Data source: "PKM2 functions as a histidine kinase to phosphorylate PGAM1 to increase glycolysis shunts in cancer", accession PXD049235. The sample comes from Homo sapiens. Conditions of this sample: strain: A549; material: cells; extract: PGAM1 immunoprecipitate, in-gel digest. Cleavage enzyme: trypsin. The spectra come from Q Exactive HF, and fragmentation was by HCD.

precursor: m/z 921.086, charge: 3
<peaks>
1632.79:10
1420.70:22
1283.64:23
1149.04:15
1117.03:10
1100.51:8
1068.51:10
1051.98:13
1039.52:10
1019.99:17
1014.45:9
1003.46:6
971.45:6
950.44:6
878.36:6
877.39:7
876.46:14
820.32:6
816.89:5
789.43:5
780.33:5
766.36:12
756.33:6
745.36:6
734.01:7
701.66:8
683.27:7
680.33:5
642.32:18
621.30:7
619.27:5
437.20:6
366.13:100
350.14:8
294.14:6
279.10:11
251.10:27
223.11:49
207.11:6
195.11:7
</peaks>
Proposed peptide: SYDVPPPPM(+15.99)EPDHPFYSNISK(+57.02)DR [0.60]; SYDVPPPPM(+15.99)EPDHPFYSNISKD(+57.02)R [0.10]; other [0.30]
Positional isomers that this scan does not fully resolve.
Measured neutral mass: 2760.236 Da
Ions assigned under the best match: 195.11 = internal PP | 223.11 = a2 | 251.10 = b2 | 279.10 = internal YD | 366.13 = b3 | 642.32 = y10^2 | 683.27 = internal PPM(+15.99)EPD | 789.43 = y6 | 816.89 = y13^2 | 876.46 = y7 | 971.45 = y16-CH4SO^2 | 1003.46 = y16^2 | 1019.99 = y17-CH4SO^2 | 1039.52 = y8 | 1051.98 = y17^2 | 1117.03 = y19-CH4SO^2 | 1149.04 = y19^2 | 1283.64 = y10 | 1420.70 = y11 | 1632.79 = y13